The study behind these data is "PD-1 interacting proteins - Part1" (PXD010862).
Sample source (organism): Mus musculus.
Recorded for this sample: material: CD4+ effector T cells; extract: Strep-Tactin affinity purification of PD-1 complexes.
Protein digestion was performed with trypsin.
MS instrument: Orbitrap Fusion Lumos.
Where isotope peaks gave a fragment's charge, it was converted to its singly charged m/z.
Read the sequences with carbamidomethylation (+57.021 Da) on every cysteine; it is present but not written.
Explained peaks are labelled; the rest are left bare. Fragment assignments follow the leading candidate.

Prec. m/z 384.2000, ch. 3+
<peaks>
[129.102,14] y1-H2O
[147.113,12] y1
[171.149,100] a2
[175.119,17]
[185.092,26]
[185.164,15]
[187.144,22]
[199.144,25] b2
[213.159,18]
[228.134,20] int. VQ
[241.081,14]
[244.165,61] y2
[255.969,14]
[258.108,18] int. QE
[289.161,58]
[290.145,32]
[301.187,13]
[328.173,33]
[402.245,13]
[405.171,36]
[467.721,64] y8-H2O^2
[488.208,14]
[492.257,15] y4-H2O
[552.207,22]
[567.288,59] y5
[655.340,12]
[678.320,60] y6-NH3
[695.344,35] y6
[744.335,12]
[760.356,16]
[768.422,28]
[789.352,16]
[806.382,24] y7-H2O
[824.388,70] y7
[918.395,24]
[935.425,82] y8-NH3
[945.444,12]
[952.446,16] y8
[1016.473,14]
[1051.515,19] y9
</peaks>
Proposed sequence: VVQEQGT[+27.9949]HPK
Match probability: 85%
Runners-up: none
Modifications: formylation on T7
Elemental formula: C49H79N15O17
Monoisotopic mass: 1149.5778 Da
Mass error: +0.3 ppm
Bonds covered: 7 of 9
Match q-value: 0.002
Measured neutral mass: 1149.578 Da
Order not shown by the fragments: G6-H8